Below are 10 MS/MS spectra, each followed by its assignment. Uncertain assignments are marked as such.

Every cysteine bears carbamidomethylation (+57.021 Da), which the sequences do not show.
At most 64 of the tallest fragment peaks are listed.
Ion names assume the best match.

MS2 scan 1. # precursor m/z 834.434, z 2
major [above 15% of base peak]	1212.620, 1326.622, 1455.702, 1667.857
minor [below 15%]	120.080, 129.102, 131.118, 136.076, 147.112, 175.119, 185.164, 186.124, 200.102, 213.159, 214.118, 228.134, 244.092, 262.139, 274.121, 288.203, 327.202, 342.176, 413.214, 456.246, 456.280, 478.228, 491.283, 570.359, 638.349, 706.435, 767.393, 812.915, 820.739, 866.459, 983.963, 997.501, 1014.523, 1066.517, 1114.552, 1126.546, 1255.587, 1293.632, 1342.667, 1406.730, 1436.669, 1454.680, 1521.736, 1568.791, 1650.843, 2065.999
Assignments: nothing assigned
Top hit: no reliable match

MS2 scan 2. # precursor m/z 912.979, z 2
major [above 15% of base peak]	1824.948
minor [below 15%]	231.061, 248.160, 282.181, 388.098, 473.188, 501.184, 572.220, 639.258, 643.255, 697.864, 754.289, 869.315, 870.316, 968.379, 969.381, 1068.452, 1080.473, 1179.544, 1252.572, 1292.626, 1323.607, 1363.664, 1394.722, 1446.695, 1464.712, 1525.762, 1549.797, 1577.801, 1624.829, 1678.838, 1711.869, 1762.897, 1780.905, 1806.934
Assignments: 248.160 = y2 +TK, 1394.722 = y14, 697.864 = y14²⁺, 1525.762 = y15 +M, 1624.829 = y16 +V, 1711.869 = y17 +S, 1080.473 = b11, 1179.544 = b12 +V, 1292.626 = b13 +L, 1363.664 = b14 +A, 1464.712 = b15 +T, 1577.801 = b16 +I, 1678.838 = b17 +T, 282.181 = b3-H2O, 1446.695 = b15-H2O, 1549.797 = a16, 1824.948 = precursor
Top hit: ISVMGGEQAANVLATITK and a sodium ion in place of a proton (+21.982 Da), position not fixed by the fragments [0.90]

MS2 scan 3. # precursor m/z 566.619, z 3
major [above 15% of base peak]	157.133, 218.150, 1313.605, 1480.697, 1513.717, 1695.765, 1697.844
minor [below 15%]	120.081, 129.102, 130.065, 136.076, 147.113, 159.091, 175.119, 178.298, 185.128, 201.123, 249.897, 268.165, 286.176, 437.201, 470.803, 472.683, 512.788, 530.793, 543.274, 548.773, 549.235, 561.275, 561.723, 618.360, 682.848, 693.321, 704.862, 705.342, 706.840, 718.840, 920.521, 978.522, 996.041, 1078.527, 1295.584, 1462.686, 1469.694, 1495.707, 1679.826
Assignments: 147.113 = y1 +K, 218.150 = y2 +A, 1313.605 = y11, 706.840 = y12²⁺ +V, 1513.717 = y13 +T, 185.128 = b2 +AL, 286.176 = b3 +T, 1480.697 = b13, 129.102 = y1-H2O, 201.123 = y2-NH3, 1295.584 = y11-H2O, 1495.707 = y13-H2O, 268.165 = b3-H2O, 1462.686 = b13-H2O, 157.133 = a2, 1697.844 = precursor, 120.081 = Imm-F
Top hit: ALTVPELTQQVFDAK with a calcium ion in place of two protons (+37.947 Da); the site is not settled [0.40]

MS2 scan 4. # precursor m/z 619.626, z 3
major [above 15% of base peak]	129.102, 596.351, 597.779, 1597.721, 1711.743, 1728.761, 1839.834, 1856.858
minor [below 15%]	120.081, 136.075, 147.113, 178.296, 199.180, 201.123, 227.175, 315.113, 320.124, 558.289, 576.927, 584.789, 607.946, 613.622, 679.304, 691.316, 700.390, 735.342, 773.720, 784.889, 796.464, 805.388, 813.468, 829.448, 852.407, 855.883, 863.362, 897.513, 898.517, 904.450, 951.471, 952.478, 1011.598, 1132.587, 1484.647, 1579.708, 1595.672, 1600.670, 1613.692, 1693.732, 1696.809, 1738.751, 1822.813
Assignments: nothing assigned
Top hit: no confident match

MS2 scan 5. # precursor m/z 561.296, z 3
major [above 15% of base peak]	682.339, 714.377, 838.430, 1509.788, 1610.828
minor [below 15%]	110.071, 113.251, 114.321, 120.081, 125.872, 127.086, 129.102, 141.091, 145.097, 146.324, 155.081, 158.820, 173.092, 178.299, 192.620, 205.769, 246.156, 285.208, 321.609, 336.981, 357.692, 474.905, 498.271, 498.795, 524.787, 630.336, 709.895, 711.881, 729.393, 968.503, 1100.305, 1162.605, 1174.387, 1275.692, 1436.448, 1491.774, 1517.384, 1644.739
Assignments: 246.156 = y2 +AR, 714.377 = y6, 357.692 = y6²⁺, 1162.605 = y10, 1275.692 = y11 +L, 711.881 = y12²⁺ +F, 1509.788 = y13 +S, 1610.828 = y14 +T, 173.092 = b2 +AT, 968.503 = b9, 1491.774 = y13-H2O, 155.081 = b2-H2O, 145.097 = a2, 120.081 = Imm-F
Top hit: ATSFLLALEPELEAR and a sodium ion in place of a proton (+21.982 Da), position not fixed by the fragments [0.90]

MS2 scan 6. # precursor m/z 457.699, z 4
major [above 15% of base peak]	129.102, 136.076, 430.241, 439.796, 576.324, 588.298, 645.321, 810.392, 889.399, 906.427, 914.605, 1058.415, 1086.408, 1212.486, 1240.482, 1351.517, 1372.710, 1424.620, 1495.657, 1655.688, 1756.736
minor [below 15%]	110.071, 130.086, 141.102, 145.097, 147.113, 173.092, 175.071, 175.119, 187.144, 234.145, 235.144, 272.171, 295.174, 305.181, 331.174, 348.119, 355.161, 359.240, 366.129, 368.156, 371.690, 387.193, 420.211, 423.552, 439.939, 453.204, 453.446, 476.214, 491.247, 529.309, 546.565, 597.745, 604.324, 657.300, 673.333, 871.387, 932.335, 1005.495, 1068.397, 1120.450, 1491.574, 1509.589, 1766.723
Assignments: nothing assigned
Top hit: unidentified

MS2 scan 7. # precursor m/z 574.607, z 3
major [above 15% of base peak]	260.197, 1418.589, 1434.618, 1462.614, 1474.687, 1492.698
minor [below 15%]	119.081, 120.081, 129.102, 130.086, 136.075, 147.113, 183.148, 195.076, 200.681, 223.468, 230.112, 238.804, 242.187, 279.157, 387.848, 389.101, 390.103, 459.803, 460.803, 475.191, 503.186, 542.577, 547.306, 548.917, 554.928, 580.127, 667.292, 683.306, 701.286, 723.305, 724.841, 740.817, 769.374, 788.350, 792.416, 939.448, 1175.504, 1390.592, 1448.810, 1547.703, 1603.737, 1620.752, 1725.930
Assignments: 147.113 = y1 +K, 260.197 = y2 +I, 547.306 = y5 +TGE, 1492.698 = y14, 1620.752 = y15 +Q, 230.112 = b2 +TQ, 1175.504 = b11, 1462.614 = b14 +TGE, 129.102 = y1-H2O, 130.086 = y1-NH3, 242.187 = y2-H2O, 1474.687 = y14-H2O, 1603.737 = y15-NH3, 1434.618 = a14, 120.081 = Imm-F
Top hit: TQGFLALFSGDTGEIK plus a calcium ion in place of two protons (+37.947 Da), site not determined [0.40]

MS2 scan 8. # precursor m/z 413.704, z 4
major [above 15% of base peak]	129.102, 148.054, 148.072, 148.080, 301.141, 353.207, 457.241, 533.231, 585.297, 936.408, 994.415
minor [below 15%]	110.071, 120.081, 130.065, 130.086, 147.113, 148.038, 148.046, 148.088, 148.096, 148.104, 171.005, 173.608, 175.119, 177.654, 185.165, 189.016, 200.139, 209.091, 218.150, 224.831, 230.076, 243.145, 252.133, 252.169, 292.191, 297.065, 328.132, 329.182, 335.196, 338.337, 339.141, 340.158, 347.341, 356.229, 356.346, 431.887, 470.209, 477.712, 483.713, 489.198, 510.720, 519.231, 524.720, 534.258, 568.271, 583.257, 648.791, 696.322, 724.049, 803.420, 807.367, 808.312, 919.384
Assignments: 147.113 = y1 +K, 218.150 = y2 +A, 173.608 = y3²⁺ +Q, 477.712 = y8²⁺, 534.258 = y9²⁺ +L, 648.791 = y11²⁺ +ND, 243.145 = b2 +NK, 356.229 = b3 +L, 585.297 = b5 +ND, 994.415 = b8 +LE[Cation:Ca]E, 533.231 = b9²⁺ +A, 129.102 = y1-H2O, 130.086 = y1-NH3, 200.139 = y2-H2O, 329.182 = y3-NH3, 457.241 = y4-NH3, 936.408 = y8-H2O, 583.257 = y10-NH3²⁺, 696.322 = y12-H2O²⁺, 568.271 = b5-NH3, 489.198 = b8-NH3²⁺, 524.720 = b9-NH3²⁺
Top hit: NKLNDLEEALQQAK, carrying a calcium ion in place of two protons (+37.947 Da) at an undetermined site [0.90]

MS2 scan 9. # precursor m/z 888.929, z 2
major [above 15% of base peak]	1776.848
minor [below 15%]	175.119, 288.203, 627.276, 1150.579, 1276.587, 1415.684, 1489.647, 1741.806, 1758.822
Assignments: 175.119 = y1 +R, 288.203 = y2 +L, 1150.579 = y11, 1415.684 = y13 +KD[Cation:Na], 627.276 = b5, 1489.647 = b14, 1776.848 = precursor
Top hit: VFDKDGNGYISAAELR with a sodium ion in place of a proton (+21.982 Da) (unlocalised) [0.40]

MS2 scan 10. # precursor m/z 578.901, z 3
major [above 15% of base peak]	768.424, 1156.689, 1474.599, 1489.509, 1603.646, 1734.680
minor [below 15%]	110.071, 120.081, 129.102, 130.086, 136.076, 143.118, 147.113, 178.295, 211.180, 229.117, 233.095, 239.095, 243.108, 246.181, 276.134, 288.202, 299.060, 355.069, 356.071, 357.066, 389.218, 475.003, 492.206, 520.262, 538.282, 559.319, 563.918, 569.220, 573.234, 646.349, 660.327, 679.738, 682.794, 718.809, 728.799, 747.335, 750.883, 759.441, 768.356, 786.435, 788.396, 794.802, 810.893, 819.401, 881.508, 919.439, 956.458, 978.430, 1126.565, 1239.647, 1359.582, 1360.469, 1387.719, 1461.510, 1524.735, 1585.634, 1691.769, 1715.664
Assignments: nothing assigned
Top hit: unidentified

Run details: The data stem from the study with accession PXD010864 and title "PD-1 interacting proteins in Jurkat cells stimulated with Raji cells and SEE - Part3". Material from Homo sapiens was analysed. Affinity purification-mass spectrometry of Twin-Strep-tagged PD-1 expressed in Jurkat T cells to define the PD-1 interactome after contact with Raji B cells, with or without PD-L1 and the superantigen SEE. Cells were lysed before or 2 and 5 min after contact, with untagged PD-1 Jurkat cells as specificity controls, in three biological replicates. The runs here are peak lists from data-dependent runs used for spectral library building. The proteins underwent trypsin digestion. What were the spectra measured on? Orbitrap Fusion Lumos. Peaks come from MaxQuant's processed lists, in which most multiply charged fragments are given as 1+.